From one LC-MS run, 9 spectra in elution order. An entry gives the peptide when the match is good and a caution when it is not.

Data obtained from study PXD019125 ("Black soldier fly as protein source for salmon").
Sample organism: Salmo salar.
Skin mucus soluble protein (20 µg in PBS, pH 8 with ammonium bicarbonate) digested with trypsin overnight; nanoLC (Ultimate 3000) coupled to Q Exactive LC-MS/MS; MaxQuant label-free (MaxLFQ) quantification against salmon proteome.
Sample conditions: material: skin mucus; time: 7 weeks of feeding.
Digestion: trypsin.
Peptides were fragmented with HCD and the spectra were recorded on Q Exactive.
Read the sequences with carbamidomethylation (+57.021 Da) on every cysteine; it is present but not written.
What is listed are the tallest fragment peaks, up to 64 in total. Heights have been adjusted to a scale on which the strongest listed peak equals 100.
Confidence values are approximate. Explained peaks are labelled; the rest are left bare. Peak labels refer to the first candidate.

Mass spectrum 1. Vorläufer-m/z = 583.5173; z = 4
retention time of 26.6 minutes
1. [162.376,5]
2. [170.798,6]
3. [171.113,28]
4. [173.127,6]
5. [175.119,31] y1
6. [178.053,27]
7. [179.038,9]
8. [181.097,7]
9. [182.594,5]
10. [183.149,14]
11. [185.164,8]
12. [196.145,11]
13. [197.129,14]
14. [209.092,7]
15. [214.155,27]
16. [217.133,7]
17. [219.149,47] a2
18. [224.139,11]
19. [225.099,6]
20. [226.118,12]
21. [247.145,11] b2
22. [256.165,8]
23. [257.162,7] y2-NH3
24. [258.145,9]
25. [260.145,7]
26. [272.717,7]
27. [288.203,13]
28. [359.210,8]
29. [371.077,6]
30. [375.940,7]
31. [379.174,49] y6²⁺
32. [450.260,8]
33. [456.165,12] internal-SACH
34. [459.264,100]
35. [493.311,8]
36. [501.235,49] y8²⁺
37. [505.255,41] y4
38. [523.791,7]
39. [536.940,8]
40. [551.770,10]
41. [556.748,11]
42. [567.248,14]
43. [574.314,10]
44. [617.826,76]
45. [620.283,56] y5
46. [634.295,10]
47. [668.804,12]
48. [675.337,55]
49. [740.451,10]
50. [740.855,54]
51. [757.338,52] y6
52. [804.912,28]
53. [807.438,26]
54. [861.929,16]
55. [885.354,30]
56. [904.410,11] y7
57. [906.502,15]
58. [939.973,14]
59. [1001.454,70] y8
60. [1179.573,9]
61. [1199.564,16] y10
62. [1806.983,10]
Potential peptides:
* VFSACHSQVDPTPFHDACVR via the M+1 peak | highly likely, 90%
Calculated monoisotopic mass: 2329.0368 Da | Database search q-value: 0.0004 | Measured neutral mass: 2330.040 Da (M+1 peak)

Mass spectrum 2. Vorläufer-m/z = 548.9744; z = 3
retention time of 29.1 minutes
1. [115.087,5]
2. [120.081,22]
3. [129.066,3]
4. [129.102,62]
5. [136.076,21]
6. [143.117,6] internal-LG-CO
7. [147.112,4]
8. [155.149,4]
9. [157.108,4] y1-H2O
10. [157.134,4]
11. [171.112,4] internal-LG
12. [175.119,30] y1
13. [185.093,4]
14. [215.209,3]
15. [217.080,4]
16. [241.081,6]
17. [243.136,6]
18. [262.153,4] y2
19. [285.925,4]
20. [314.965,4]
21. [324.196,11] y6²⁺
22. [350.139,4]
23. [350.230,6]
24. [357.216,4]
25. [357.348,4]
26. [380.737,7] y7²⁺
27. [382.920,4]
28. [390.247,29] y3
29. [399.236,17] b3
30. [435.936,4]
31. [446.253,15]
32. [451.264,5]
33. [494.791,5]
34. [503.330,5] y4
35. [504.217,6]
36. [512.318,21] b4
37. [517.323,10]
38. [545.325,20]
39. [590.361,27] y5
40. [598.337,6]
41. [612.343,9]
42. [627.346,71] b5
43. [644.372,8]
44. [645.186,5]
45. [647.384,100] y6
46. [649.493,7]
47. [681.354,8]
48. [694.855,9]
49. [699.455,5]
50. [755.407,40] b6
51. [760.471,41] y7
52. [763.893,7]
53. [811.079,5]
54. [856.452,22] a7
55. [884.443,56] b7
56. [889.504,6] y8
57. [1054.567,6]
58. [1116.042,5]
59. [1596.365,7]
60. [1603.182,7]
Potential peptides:
* RLELDQELGSLKSR via the M+1 peak | almost certain, 99%
Calculated monoisotopic mass: 1642.9002 Da | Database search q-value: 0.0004 | Measured neutral mass: 1643.901 Da (M+1 peak)

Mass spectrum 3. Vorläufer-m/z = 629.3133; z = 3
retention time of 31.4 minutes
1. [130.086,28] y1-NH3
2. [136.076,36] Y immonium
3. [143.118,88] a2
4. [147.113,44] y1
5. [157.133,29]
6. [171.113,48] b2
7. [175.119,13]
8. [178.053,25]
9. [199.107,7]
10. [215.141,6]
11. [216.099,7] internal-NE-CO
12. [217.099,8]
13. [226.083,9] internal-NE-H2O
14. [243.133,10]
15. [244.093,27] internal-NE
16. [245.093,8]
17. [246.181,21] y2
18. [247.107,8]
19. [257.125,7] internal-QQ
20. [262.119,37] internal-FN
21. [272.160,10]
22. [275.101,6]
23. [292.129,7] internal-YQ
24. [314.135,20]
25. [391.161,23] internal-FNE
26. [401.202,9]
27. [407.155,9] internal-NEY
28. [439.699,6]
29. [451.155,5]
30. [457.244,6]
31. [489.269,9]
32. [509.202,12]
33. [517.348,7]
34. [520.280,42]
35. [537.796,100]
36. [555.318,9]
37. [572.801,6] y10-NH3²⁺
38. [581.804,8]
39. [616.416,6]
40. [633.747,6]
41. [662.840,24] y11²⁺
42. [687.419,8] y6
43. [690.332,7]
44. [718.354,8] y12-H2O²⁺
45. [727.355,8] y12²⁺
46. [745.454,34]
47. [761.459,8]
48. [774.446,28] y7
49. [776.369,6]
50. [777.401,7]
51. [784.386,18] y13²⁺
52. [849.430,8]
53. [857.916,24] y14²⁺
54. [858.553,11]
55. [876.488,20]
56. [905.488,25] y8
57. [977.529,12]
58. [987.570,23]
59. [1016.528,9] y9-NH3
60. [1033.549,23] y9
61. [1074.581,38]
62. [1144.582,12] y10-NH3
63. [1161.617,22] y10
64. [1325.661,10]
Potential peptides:
* AVFNEYQQMSGRDIVK via the M+1 peak | almost certain, 99%
Calculated monoisotopic mass: 1883.9200 Da | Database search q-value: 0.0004 | Measured neutral mass: 1884.918 Da (M+1 peak)

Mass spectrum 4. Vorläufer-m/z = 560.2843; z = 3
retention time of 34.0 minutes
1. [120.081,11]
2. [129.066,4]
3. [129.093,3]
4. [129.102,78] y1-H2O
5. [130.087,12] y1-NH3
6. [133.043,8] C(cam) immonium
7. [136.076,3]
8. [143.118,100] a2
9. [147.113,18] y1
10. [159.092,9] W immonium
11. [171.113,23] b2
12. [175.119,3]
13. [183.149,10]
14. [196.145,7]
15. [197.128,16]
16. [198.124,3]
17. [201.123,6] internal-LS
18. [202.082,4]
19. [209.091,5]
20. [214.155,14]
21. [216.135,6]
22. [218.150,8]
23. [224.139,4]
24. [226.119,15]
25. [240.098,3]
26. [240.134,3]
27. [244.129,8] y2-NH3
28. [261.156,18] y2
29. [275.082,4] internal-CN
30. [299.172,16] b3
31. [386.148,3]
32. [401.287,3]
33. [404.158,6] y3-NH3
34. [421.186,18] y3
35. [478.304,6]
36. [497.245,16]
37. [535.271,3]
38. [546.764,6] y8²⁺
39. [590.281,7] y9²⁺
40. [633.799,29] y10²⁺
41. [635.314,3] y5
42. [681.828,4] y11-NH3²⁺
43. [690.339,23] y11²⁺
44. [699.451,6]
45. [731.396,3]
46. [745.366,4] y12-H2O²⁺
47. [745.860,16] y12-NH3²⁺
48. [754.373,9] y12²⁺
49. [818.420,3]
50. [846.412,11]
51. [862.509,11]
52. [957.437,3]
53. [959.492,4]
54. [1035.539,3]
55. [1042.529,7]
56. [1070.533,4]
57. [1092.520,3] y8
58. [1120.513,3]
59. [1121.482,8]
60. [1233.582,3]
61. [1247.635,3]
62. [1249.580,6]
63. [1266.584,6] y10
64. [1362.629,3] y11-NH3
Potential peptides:
* GIQLSSWRDTICNK via the M+1 peak | almost certain, 99%
Calculated monoisotopic mass: 1676.8304 Da | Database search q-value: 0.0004 | Source protein: Mucin-5AC (LOC106587462, A0ABM3E1Z7) | Taxon: Salmo salar | Measured neutral mass: 1677.831 Da (M+1 peak)

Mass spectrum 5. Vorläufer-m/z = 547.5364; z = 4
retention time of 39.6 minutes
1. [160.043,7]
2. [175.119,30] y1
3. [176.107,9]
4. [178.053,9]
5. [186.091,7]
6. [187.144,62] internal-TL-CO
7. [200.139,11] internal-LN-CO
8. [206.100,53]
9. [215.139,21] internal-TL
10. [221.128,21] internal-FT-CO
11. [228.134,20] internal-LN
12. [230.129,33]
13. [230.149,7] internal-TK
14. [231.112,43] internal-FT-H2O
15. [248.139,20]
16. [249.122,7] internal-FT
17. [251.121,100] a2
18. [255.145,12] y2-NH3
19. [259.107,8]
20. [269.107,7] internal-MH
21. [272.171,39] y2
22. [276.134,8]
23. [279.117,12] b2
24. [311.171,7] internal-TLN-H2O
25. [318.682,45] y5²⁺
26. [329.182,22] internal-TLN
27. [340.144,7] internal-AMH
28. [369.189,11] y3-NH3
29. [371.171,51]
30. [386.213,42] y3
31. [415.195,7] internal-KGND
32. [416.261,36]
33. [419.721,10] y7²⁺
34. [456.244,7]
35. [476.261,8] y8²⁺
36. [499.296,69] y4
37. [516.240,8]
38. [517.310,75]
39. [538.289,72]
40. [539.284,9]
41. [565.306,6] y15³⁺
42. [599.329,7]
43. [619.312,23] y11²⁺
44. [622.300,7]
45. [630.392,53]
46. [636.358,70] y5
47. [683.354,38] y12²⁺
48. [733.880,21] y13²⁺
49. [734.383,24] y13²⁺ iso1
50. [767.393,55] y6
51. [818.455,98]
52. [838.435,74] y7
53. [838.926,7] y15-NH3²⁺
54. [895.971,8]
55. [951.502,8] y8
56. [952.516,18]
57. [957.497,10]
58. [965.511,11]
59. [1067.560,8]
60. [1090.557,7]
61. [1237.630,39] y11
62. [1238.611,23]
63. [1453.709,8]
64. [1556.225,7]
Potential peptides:
* MFTLNLTKGNDIAMHINPR via the M+1 peak | almost certain, 99%
Calculated monoisotopic mass: 2185.1136 Da | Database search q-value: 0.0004 | Source protein: Galectin (lgals3b, A0A1S3RDP5) | Taxon: Salmo salar | Measured neutral mass: 2186.116 Da (M+1 peak)

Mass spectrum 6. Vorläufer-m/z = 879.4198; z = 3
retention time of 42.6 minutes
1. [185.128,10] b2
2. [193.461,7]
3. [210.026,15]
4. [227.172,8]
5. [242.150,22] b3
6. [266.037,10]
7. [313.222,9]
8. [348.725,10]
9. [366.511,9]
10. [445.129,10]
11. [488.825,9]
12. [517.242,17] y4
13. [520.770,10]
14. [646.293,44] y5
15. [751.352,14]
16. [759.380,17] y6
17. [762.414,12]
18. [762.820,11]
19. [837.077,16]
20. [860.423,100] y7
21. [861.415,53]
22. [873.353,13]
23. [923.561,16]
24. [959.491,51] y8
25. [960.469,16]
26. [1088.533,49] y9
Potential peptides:
* LAGVCSKDPDLENFEVTLENNNR via the M+2 peak | highly likely, 85%
Calculated monoisotopic mass: 2633.2391 Da | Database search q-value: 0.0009 | Source protein: LOW QUALITY PROTEIN: IgGFc-binding protein (LOC106595311, A0ABM3ECM6) | Taxon: Salmo salar | Measured neutral mass: 2635.238 Da (M+2 peak)

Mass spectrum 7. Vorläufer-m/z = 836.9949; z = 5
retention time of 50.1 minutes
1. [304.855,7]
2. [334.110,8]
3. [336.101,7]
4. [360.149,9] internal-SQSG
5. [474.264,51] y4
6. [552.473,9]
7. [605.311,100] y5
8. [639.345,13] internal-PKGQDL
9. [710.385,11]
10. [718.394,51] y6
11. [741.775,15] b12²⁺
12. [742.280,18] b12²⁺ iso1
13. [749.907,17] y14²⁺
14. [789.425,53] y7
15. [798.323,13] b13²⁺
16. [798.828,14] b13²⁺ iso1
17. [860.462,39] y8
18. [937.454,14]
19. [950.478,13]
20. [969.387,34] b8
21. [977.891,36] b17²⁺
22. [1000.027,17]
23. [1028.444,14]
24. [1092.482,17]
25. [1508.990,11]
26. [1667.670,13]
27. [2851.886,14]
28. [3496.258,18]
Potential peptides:
* NHDNEVMEMHNMISQSGVQVDVDAPKGQDLAAIMAEVR via the M+2 peak | highly likely, 85%
Calculated monoisotopic mass: 4177.9289 Da | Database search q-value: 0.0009 | Source protein: Keratin, type I cytoskeletal 18 (LOC106572756, A0A1S3MHK7) | Taxon: Salmo salar | Measured neutral mass: 4179.938 Da (M+2 peak)

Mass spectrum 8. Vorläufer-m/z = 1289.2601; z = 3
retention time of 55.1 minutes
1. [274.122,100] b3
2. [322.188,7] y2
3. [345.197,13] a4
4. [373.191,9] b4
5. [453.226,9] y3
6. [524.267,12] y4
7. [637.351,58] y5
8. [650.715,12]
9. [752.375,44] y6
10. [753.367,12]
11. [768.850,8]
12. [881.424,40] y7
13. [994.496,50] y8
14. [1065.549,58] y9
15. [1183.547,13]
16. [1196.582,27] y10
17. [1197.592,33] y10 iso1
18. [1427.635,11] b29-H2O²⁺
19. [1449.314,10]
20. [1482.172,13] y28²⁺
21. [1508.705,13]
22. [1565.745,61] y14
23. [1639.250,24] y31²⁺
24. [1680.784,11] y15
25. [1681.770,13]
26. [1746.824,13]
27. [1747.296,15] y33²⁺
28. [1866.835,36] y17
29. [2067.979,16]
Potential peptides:
* MAAVSESNIN(+0.98)LAGSHCGVSIGEDGPSQMALEDIAMFR | more likely than not, 80%
* MAAVSESN(+0.98)INLAGSHCGVSIGEDGPSQMALEDIAMFR | less likely, 5%
* MAAVSESNINLAGSHCGVSIGEDGPSQMALEDIAMFR via the M+1 peak | less likely, 5%
The extra dalton could be deamidation or an isotope peak.
Measured neutral mass: 3864.758 Da

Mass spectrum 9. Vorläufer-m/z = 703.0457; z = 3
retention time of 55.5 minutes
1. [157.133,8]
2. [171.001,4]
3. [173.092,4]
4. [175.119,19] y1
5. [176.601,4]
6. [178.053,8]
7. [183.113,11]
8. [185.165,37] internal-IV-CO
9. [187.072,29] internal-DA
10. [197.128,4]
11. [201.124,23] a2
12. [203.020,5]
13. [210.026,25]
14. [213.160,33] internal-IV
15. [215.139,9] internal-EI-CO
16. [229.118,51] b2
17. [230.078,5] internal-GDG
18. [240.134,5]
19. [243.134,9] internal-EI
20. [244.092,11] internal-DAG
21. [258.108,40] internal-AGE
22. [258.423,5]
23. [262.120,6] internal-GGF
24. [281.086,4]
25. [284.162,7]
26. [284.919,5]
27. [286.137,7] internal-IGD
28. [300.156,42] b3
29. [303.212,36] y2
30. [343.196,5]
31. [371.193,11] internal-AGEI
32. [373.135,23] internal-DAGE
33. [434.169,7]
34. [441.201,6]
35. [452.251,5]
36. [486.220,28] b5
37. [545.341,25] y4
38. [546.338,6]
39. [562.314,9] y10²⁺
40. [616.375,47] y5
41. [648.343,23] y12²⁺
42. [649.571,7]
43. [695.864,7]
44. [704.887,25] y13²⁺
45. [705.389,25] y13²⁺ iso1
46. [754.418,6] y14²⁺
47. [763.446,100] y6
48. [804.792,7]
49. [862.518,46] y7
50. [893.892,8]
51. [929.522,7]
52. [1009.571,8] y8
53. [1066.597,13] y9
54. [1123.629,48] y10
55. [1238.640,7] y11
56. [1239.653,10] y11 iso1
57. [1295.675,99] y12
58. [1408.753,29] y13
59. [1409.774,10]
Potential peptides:
* LDAGEIVIGDGGFVFALEKR via the M+1 peak | almost certain, 99%
Calculated monoisotopic mass: 2105.1157 Da | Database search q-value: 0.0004 | Source protein: Betaine--homocysteine S-methyltransferase 1 (bhmt, A0A1S3LST5) | Taxon: Salmo salar | Measured neutral mass: 2106.115 Da (M+1 peak)